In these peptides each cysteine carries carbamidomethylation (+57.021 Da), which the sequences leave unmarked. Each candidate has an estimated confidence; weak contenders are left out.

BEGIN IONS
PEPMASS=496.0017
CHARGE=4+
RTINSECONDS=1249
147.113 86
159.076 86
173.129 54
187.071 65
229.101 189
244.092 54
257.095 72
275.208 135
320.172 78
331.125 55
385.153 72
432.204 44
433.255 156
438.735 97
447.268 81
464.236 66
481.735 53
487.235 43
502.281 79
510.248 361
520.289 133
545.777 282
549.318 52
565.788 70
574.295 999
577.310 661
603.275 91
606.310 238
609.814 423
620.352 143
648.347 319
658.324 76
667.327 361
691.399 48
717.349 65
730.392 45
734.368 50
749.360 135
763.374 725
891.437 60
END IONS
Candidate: RYLSGADAGVDRGSESGRK
Estimated confidence: 99%
Could also be: none found
Modified residues: none
Chemical formula: C80H133N29O30
Theoretical neutral mass: 1979.9773 Da
Mass error: +0.2 ppm
Intensity explained: 69%
Backbone bonds with an ion: 11 of 18
Protein: BUD13 homolog (BUD13, Q9BRD0)
Order taken from the database: R1-Y2, V10-D11, R12-E15, S16-R18
Matched peaks:
mz,ion
147.113,y1
447.268,y4
438.735,y8++
574.295,y11++
609.814,y12++
667.327,y13++
320.172,b2
433.255,b3
520.289,b4
577.310,b5
648.347,b6
763.374,b7
891.437,b9
658.324,y13-H2O++
502.281,b4-H2O
549.318,a5
620.352,a6
159.076,int AD-CO
187.071,int AD
244.092,int GAD
331.125,int SGAD

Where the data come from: Origin (species): Homo sapiens. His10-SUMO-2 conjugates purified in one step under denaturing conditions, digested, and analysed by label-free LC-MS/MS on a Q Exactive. The sample: strain: U2OS; treatment: hydroxyurea; time: 2 h; extract: His10-SUMO-2 conjugate purification (denaturing). The digest was prepared with trypsin. Spectra were acquired by HCD fragmentation.